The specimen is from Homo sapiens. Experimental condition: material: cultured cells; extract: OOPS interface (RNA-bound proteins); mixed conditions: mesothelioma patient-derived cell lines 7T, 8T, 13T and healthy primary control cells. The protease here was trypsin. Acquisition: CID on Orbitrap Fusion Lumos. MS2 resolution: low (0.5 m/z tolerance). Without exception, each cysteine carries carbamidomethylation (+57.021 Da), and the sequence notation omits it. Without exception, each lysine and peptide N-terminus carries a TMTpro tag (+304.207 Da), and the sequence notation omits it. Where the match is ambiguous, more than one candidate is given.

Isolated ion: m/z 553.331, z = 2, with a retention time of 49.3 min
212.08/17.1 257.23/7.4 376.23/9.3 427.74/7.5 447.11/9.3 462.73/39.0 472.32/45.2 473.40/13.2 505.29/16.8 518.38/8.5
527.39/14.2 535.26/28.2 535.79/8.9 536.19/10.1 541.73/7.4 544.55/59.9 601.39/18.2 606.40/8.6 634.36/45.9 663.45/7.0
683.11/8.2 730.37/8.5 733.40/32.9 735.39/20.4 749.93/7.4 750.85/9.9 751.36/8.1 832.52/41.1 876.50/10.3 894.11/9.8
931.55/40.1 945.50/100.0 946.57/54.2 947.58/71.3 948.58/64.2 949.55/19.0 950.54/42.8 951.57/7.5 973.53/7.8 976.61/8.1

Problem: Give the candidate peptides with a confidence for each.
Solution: AEEVVVR
Estimated confidence: 99%
Could also be: nothing close

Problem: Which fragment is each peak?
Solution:
y2-NH3: 257.23
b1: 376.23
y4: 472.32
y4 iso1: 473.40
b2: 505.29
p-H2O²⁺: 544.55
y5: 601.39
a3: 606.40
b3: 634.36
y6: 730.37
b4: 733.40
b5: 832.52
b6: 931.55

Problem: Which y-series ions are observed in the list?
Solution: y4, y5 and y6.

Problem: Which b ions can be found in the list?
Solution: b1, b2, b3, b4, b5 and b6.

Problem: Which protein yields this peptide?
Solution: Integrin beta-4 (ITGB4, P16144), residues 664 to 670.

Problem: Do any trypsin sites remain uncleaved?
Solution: Zero missed sites.